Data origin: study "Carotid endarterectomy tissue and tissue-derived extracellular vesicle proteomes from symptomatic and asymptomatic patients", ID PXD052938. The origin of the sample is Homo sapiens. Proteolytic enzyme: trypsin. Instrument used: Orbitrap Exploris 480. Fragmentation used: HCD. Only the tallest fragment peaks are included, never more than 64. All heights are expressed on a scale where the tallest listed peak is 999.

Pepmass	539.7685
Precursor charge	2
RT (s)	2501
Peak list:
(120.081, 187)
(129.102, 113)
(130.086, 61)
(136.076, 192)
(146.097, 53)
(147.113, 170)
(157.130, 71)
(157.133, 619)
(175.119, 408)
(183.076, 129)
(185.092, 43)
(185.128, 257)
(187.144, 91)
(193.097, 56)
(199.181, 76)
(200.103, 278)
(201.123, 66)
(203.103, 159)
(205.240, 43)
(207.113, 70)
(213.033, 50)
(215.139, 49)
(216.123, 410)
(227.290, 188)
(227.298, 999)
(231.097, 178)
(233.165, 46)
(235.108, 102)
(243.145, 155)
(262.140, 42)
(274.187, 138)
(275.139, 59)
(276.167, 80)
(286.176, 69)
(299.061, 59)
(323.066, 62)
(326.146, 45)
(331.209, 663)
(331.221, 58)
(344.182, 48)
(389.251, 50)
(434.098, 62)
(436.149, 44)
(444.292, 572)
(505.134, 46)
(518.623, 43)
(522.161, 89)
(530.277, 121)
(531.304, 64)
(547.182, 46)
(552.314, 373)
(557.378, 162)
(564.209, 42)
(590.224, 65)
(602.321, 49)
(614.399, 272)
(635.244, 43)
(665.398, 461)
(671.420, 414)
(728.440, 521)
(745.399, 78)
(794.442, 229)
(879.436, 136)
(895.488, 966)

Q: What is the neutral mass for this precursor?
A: Computed: 1077.522 Da. Method: (m/z − 1.00728) × 2.

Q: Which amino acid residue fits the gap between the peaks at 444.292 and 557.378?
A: Subtraction gives 113.086, which matches the residue mass of leucine or isoleucine (L/I) (113.084).

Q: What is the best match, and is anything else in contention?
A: AQC[Trioxidation]GGGLLGVR 90%

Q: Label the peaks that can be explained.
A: {"175.119": "y1", "274.187": "y2", "331.209": "y3", "444.292": "y4", "557.378": "y5", "614.399": "y6", "671.420": "y7", "728.440": "y8", "879.436": "y9", "200.103": "b2", "522.161": "b6", "635.244": "b7", "183.076": "b2-NH3", "505.134": "b6-NH3", "323.066": "int C[Trioxidation]GGG"}

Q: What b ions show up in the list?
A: b2, b6 and b7.

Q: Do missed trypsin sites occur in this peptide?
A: No missed sites.